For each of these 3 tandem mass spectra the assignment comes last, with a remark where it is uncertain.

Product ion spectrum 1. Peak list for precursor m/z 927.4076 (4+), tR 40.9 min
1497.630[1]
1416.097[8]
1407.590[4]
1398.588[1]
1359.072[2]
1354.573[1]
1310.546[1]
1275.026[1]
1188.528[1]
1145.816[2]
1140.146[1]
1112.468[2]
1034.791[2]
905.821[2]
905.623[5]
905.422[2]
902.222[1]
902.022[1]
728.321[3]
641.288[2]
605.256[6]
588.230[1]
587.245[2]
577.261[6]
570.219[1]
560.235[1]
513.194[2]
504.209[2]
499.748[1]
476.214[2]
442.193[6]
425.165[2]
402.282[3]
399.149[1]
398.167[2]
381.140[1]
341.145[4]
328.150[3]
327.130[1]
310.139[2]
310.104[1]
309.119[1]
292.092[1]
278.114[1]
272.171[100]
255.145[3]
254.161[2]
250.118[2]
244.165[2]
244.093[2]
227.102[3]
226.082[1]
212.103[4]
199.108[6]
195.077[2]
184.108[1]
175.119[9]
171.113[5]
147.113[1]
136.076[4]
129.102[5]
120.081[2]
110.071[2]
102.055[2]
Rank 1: TPENYPNAGLTM(ox)NYCRNPDADKSPWCYTTDPR [toss-up, 45%]; alternatively TPENYPNAGLTMNYCRNPDADKSPW(ox)CYTTDPR [long shot, 10%]
Peaks accounted for (best match):
imm(E) 102.055
imm(Y) 136.076
a2 171.113
y1 175.119
internal PN-CO 184.108
b2 199.108
internal PN 212.103
internal EN-H2O 226.082
internal PE 227.102
internal EN 244.093
internal NY-CO 250.118
y2-H2O 254.161
y2-NH3 255.145
y2 272.171
internal NY 278.114
b3-H2O 310.139
internal NPD 327.130
b3 328.150
internal PEN 341.145
internal NPDA 398.167
internal PDAD 399.149
b4-NH3 425.165
b4 442.193
internal LTM(ox)N 476.214
internal PENY 504.209
a5 577.261
b5-H2O 587.245
b5-NH3 588.230
b5 605.256
y27 3+ 1034.791
b30 3+ 1145.816
y21 2+ 1275.026

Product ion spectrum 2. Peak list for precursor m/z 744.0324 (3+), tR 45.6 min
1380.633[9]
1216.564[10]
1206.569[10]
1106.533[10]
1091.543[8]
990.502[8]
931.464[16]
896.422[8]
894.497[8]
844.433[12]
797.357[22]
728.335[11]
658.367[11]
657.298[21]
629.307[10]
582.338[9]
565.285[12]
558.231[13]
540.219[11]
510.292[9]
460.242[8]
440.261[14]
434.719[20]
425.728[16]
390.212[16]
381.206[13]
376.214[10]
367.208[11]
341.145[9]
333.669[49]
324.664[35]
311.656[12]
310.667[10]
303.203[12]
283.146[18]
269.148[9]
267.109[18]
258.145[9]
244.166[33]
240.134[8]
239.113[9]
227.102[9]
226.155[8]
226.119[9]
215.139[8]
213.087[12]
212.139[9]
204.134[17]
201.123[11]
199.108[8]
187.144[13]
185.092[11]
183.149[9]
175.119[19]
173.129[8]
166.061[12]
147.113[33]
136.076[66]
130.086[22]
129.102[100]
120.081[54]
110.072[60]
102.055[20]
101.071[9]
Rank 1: RVDGHTLASSN(deam)TDFAFSLYK [very likely, 90%]
Modifications: deamidation on N11
Peaks accounted for:
imm(H) 110.072
b2-NH3 2+ 120.081
y1-H2O 129.102
y1-NH3 130.086
imm(Y) 136.076
y1 147.113
internal SL-CO 173.129
internal TL-CO 187.144
internal SL 201.123
internal TL 215.139
internal HT 239.113
b5 2+ 283.146
b6-H2O 2+ 324.664
b6 2+ 333.669
b7-H2O 2+ 381.206
b7 2+ 390.212
b8 2+ 425.728
b9-H2O 2+ 460.242
y4 510.292
b5 565.285
y8 990.502
y9 1091.543
y10 1206.569
y12 1380.633

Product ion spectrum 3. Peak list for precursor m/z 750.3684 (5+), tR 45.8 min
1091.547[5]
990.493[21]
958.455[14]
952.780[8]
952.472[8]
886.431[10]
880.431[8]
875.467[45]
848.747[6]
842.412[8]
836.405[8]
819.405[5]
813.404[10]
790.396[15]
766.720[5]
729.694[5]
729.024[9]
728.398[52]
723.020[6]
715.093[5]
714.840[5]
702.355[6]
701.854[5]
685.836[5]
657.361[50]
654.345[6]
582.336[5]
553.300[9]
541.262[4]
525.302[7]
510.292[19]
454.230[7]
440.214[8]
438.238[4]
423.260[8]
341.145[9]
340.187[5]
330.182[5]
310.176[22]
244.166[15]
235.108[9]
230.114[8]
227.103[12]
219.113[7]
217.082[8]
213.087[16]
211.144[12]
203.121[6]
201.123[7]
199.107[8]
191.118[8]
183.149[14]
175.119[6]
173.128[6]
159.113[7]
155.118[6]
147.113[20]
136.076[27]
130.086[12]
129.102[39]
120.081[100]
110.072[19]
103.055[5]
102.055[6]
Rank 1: LPENVTPEEQHKVTSVDGHSLASSNTDFAFSLYK [near certain, 99%]
Modifications: none
Peaks accounted for:
imm(E) 102.055
imm(H) 110.072
imm(F) 120.081
y1-H2O 129.102
y1-NH3 130.086
imm(Y) 136.076
y1 147.113
internal VT-CO 173.128
a2 183.149
internal FA-CO 191.118
internal TP 199.107
internal VT 201.123
b2 211.144
internal TD 217.082
internal FA 219.113
internal PE 227.103
internal FS 235.108
y2 310.176
b3 340.187
internal PEN 341.145
y3 423.260
y7 2+ 438.238
internal PENV 440.214
b4 454.230
y4 510.292
a5 525.302
internal PENVT 541.262
b5 553.300
b6 654.345
y5 657.361
b12 2+ 701.854
b12 2+ M+1 702.355
y6 728.398
b20 3+ 729.024
b21 3+ 766.720
b22 3+ 790.396
b23 3+ 819.405
y7 875.467
b25 3+ 886.431
b17 2+ 952.472
b27 3+ 958.455
y8 990.493
y9 1091.547

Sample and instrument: The proteins were cleaved with trypsin. What were the spectra measured on? Q Exactive HF-X.